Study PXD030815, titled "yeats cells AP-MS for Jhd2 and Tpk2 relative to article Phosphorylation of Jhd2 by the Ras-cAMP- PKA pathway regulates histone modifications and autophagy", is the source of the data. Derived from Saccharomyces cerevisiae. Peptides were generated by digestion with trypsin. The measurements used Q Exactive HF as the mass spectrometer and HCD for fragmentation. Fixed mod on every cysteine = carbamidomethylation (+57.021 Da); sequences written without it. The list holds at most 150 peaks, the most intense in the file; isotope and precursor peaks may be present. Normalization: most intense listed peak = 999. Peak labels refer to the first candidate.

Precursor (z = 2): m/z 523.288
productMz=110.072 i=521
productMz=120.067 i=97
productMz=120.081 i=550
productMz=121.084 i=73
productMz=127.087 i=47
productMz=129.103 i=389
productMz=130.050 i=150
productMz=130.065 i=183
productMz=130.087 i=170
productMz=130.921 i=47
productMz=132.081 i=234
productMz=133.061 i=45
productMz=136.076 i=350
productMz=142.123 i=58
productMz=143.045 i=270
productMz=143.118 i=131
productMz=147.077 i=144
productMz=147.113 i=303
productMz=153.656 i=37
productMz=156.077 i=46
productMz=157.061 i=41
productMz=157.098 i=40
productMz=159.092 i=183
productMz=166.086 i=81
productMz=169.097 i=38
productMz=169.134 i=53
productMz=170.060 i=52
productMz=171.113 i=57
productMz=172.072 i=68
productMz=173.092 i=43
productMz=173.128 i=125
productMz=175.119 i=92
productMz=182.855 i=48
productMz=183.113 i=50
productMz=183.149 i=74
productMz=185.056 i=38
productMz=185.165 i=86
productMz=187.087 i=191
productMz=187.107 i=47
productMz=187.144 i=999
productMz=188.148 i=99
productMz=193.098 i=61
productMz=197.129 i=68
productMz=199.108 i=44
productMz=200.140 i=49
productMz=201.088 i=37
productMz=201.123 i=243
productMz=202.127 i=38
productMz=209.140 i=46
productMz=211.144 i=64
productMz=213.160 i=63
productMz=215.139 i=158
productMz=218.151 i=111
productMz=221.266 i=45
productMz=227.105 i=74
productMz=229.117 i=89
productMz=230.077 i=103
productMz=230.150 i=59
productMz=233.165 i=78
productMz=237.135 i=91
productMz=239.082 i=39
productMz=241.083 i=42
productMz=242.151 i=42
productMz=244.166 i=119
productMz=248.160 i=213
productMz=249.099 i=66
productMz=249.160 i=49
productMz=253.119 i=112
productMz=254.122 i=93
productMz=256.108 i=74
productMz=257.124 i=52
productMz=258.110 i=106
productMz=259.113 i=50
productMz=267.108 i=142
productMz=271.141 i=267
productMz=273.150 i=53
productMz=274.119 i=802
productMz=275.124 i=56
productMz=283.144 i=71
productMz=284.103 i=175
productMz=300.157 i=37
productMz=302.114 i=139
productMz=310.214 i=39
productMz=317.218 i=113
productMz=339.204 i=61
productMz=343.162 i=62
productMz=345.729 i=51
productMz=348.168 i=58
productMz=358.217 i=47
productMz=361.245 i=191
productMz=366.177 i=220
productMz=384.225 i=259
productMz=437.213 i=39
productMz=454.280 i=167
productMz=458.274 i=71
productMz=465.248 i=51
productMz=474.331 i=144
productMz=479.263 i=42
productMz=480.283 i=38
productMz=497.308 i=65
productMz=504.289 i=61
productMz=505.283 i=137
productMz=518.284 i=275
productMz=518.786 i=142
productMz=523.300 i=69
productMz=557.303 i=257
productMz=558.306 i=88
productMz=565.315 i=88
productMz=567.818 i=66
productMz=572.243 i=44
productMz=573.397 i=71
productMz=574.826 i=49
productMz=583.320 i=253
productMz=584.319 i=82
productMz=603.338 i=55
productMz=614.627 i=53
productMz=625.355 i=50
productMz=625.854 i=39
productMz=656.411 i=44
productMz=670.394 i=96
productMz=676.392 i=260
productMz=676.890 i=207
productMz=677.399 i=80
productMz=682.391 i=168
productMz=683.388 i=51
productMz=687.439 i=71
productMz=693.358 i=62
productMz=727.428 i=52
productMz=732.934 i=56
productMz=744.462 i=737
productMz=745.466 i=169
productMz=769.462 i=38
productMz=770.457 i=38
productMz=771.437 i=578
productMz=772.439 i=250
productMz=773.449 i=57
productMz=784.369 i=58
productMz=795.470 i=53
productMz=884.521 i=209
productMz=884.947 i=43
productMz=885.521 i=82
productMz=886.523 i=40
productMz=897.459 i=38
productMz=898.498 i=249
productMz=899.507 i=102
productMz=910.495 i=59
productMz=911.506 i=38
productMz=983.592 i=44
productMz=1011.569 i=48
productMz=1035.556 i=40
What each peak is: y1 147.11; y2 248.16; y3 361.25; y4 474.33; y5 573.40; y6 687.44; y7 744.46; b2 302.11; b5 572.24; y1-H2O 129.10; y1-NH3 130.09; y2-H2O 230.15; b2-H2O 284.10; a2 274.12; internal-GNV 271.14; internal-GNVI 384.23; imm W 159.09; a2 13C 275.12; y7 13C 745.47
Peptide: DWGNVIITK
Confidence: almost certain, 99%
Molecular formula: C48H76N12O14 | Explained intensity: 24% | Source protein: Glutamate--tRNA ligase, cytoplasmic (GUS1, P46655) | Protein positions: 577-585 | Measured neutral mass: 1044.561 Da | Order not shown by the fragments: D1-W2